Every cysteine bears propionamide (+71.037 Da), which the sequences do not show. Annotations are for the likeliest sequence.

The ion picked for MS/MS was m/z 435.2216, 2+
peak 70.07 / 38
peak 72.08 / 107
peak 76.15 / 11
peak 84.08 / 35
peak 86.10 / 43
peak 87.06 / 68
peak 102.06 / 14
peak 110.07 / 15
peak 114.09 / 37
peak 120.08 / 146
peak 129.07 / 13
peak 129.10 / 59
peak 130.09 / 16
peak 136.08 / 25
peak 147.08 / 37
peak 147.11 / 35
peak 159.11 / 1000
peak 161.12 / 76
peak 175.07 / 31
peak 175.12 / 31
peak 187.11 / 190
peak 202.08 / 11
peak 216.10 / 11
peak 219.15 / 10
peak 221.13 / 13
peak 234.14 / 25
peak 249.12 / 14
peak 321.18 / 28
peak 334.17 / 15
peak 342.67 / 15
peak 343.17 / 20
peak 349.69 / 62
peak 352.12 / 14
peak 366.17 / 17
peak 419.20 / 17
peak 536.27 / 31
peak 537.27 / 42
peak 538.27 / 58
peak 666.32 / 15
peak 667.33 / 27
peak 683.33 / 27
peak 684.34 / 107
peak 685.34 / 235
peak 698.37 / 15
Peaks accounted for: y1 +K = 147.11 | y2 +S = 234.14 | y3 +S = 321.18 | y5 +TN = 536.27 | y6 +F = 683.33 | b2 +SV = 187.11 | y1-18 = 129.10 | y1-17 = 130.09 | a2 = 159.11 | SS-28 internal = 147.08 | SS internal = 175.07 | NS internal = 202.08 | TN internal = 216.10 | FT-28 internal = 221.13 | FT internal = 249.12 | immonium V = 72.08 | immonium K-17 = 84.08 | immonium N = 87.06 | immonium F = 120.08
Top candidate: SVFTNSSK
Est. probability: 0.98
Modified residues: none; Calculated monoisotopic mass: 868.4290 Da; Precursor error: -0.5 ppm; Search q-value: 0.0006; Order not fixed by the main ion series: S1-V2, T4-N5

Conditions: The sample under study is from Bos taurus. Conditions of this sample: strain: German Holstein; material: kidney cortex and medulla; medium: total mixed ration, 15% crude protein. Proteolysis was carried out with trypsin. Acquisition instrument: Q Exactive HF.